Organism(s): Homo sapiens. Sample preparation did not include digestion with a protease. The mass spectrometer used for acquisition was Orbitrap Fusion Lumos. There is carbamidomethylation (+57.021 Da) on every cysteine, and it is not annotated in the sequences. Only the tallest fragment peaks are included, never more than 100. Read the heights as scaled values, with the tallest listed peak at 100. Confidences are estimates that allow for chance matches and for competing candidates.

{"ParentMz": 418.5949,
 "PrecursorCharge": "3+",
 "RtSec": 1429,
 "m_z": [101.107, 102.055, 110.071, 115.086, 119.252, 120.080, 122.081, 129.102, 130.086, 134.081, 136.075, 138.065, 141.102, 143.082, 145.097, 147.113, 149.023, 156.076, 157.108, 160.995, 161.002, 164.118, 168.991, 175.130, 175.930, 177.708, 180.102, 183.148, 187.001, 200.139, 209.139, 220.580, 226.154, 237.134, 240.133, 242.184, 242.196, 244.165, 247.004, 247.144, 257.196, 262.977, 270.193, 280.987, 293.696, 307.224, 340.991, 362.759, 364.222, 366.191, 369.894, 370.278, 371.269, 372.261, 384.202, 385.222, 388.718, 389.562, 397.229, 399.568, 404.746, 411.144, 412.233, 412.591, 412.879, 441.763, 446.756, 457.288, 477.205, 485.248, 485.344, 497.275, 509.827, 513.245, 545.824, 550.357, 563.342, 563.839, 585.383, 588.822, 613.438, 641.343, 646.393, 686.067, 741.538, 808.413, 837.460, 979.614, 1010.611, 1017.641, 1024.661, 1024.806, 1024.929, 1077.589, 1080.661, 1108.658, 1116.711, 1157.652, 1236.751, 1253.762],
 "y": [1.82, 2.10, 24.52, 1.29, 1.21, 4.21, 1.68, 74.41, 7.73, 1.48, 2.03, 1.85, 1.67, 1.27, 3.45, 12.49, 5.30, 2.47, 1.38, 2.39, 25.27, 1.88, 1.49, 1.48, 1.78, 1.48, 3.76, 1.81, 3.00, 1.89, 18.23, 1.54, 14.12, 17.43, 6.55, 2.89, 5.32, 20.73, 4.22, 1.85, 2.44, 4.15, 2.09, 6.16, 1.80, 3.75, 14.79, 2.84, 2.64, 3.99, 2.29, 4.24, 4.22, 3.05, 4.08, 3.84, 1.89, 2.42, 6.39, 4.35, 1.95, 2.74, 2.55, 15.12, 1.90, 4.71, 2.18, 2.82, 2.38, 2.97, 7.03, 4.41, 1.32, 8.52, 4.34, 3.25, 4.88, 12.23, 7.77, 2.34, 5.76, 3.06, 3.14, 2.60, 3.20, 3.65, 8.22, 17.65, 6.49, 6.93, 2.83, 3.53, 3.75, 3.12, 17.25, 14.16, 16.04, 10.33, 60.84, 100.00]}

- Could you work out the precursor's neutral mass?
  The value is 1252.763 Da, the product of (m/z − 1.00728) and 3.

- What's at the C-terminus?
  Lysine, K.

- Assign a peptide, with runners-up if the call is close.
  HVFEKKLKPK
Chance of being right: 0.99
Lower-ranked matches: -

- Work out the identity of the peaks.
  {"129.102": "y1-H2O", "110.071": "imm(H)", "244.165": "y2", "209.139": "a2", "237.134": "b2", "1116.711": "y9", "412.591": "precursor-H2O^3", "226.154": "y2-H2O", "147.113": "y1", "513.245": "b4", "130.086": "y1-NH3", "485.344": "y4", "1017.641": "y8", "1010.611": "b8", "613.438": "y5", "441.763": "b7^2", "545.824": "b9-NH3^2", "370.278": "internal KKL", "371.269": "y6^2", "120.080": "imm(F)", "384.202": "b3", "366.191": "b3-H2O", "385.222": "b6^2", "307.224": "y5^2", "741.538": "y6", "641.343": "b5", "372.261": "y3", "485.248": "a4", "362.759": "y6-NH3^2", "102.055": "imm(E)", "101.107": "imm(K)"}

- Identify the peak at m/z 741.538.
  You are looking at y6 at m/z 741.538, which corresponds to the last 6 residues (KKLKPK), charge 1+.

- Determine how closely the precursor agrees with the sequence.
  The deviation from the calculated m/z of 418.5958 is -2.2 ppm.